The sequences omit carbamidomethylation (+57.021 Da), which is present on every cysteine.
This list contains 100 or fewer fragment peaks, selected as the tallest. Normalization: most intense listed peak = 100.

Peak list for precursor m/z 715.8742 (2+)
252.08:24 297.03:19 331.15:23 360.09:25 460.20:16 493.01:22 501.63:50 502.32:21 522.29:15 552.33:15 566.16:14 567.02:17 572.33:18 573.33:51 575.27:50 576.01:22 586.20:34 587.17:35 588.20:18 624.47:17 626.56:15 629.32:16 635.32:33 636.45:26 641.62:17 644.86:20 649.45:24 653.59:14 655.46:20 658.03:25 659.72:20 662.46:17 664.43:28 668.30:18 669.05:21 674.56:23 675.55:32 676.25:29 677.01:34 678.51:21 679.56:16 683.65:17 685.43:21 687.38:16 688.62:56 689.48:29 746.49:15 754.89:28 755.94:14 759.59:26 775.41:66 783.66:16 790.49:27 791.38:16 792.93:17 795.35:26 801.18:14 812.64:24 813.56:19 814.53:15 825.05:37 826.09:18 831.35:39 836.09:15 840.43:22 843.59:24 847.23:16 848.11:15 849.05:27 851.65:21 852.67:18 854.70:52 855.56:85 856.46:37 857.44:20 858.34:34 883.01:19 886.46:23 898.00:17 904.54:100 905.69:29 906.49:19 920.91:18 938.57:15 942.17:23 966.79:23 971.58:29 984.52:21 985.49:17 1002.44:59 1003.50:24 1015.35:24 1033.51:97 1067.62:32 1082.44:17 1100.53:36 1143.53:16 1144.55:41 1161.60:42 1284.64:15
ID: (fo)-KLQEESDLELAK
Probability: 0.55
Close rivals: K(fo)LQEESDLELAK 0.30
Positional isomers that this scan does not fully resolve.
Measured neutral mass: 1429.734 Da
Peak labels for the first candidate: 904.54 [y8] | 1033.51 [y9] | 775.41 [y7] | 573.33 [y5] | 1161.60 [y10] | 1100.53 [b9] | 858.34 [b7] | 905.69 [y8 M+1] | 886.46 [y8-18] | 331.15 [y3] | 840.43 [b7-18] | 460.20 [y4] | 1143.53 [y10-18] | 1284.64 [b11]

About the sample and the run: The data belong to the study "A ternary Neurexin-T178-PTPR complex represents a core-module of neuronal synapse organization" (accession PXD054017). Organisms in this study: Mus musculus and Rattus norvegicus. Digestion of the proteins employed trypsin. Expect fragment mass errors of up to 0.5 m/z.